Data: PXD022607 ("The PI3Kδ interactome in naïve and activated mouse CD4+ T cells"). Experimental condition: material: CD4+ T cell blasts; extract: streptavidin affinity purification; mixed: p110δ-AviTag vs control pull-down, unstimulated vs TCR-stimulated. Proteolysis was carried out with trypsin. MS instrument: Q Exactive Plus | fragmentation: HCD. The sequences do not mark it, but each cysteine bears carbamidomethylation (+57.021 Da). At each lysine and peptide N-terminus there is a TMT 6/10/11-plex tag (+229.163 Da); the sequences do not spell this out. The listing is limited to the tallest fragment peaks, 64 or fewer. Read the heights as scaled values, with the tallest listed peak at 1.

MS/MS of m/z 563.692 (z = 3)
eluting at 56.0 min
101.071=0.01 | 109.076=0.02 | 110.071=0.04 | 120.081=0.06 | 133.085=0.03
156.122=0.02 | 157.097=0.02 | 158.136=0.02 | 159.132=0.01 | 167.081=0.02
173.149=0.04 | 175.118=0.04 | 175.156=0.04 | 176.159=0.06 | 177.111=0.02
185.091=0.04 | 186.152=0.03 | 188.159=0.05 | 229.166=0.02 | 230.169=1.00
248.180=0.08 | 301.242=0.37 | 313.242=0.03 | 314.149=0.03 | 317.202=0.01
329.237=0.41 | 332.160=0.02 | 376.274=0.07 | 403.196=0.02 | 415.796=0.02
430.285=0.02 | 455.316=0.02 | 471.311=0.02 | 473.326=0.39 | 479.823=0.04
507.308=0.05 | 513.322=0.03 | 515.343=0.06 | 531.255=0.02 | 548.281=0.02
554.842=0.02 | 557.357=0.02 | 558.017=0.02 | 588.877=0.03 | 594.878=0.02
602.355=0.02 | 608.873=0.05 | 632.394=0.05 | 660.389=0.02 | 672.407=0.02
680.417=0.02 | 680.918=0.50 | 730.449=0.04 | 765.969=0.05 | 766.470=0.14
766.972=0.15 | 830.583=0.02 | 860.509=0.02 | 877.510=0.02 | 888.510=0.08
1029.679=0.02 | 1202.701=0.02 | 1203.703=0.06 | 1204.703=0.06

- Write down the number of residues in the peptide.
  It has 9 residues.

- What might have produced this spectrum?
  VPSFAQKPK - 99%

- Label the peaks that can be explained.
  y1 +K at 376.274, y2 +P at 473.326, y3 +K at 830.583, y3^2+ at 415.796, y4^2+ +Q at 479.823, y5 +A at 1029.679, y5^2+ at 515.343, y6^2+ +F at 588.877, y7^2+ +S at 632.394, y8^2+ +P at 680.918, b1 +V at 329.237, b3 +PS at 513.322, b4 +F at 660.389, b7^2+ +AQK at 608.873, y2-H2O at 455.316, y4-NH3^2+ at 471.311, y8-NH3^2+ at 672.407, a1 at 301.242, precursor-NH3^3+ at 558.017, int PS-CO at 157.097, int PS-H2O at 167.081, int PS at 185.091, int PSF-H2O at 314.149, int PSF at 332.160, int PSFA at 403.196, int PSFAQ at 531.255, int AQK at 557.357, int PSFAQK at 888.510, imm Q at 101.071, imm F at 120.081, cleaved tag at 230.169

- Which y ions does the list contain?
  y1, y2, y3, y4, y5, y6, y7 and y8.